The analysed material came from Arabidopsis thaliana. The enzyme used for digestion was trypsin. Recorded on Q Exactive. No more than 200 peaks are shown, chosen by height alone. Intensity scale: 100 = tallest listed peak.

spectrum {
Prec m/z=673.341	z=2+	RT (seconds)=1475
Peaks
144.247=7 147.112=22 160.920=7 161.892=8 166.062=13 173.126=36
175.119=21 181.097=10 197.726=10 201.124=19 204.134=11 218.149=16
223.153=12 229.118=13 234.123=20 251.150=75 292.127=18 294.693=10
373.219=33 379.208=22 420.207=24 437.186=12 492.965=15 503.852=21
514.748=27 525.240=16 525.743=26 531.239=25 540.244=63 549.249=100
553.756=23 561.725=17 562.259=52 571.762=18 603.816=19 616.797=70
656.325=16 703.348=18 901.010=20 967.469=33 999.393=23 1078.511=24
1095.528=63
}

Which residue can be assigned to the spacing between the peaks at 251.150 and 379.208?
The observed gap, 128.058, agrees with the residue mass of glutamine (Q), 128.059.

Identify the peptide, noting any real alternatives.
LHQYAEALSDAK [99%]

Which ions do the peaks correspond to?
b2 = 251.150, y11++ = 616.797, y10 = 1095.528, y9 = 967.469, y10-NH3 = 1078.511, y4 = 420.207, b3 = 379.208, y1 = 147.112, y2-NH3 = 201.124, y2 = 218.149, b4-NH3 = 525.240, a2 = 223.153

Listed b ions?
b2 and b3.

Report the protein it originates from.
Hsp70-Hsp90 organizing protein 1 (HOP1, Q9LNB6), residues 49 to 60; the same sequence is also encoded elsewhere (other genes: 3).

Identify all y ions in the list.
y1, y2, y4, y9, y10 and y11.